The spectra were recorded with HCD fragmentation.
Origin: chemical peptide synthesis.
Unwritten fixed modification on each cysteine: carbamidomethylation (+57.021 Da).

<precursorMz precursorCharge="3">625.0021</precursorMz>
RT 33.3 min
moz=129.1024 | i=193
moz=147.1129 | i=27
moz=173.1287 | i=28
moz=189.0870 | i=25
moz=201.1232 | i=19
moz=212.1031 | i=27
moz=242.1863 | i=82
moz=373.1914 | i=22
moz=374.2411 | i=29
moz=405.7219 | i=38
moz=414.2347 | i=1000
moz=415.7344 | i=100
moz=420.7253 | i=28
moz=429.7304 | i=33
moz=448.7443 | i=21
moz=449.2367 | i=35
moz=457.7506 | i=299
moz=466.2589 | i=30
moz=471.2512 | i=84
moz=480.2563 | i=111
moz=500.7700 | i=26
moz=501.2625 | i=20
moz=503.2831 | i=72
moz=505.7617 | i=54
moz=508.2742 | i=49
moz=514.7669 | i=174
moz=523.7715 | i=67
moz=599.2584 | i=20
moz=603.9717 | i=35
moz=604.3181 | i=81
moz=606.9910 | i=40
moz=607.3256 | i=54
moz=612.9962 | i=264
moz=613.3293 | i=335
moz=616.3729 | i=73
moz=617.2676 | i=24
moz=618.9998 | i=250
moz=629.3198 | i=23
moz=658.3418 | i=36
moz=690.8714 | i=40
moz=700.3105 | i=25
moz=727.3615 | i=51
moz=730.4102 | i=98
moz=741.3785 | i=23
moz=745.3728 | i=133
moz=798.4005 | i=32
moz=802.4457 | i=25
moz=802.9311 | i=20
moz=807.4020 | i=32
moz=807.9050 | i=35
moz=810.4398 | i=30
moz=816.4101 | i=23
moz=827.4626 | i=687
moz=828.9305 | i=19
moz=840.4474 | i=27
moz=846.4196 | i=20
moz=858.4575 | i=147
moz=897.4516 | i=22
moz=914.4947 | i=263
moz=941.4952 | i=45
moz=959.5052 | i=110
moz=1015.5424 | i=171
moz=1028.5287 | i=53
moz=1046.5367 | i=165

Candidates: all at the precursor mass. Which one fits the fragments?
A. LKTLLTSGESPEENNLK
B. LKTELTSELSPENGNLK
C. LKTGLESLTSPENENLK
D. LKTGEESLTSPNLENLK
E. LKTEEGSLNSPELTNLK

D fits best.

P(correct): 0.99
Explained peaks: 147.11 [y1], 374.24 [y3], 503.28 [y4], 616.37 [y5], 730.41 [y6], 827.46 [y7], 414.23 [y7²⁺], 914.49 [y8], 457.75 [y8²⁺], 1015.54 [y9], 508.27 [y9²⁺], 816.41 [y15²⁺], 242.19 [b2], 658.34 [b6], 745.37 [b7], 373.19 [b7²⁺], 858.46 [b8], 429.73 [b8²⁺], 959.51 [b9], 480.26 [b9²⁺], 1046.54 [b10], 523.77 [b10²⁺], 629.32 [b12²⁺], 807.40 [b15²⁺], 129.10 [y1-H2O], 810.44 [y7-NH3], 405.72 [y7-NH3²⁺], 448.74 [y8-H2O²⁺], 449.24 [y8-NH3²⁺], 727.36 [b7-H2O], 840.45 [b8-H2O], 420.73 [b8-H2O²⁺], 941.50 [b9-H2O], 471.25 [b9-H2O²⁺], 1028.53 [b10-H2O], 514.77 [b10-H2O²⁺], 741.38 [b14-H2O²⁺], 798.40 [b15-H2O²⁺], 619.00 [precursor-H2O³⁺], 173.13 [int(SL-CO)], 189.09 [int(TS)], 201.12 [int(SL)], 212.10 [int(PN)], 807.91 [b15²⁺ isotope]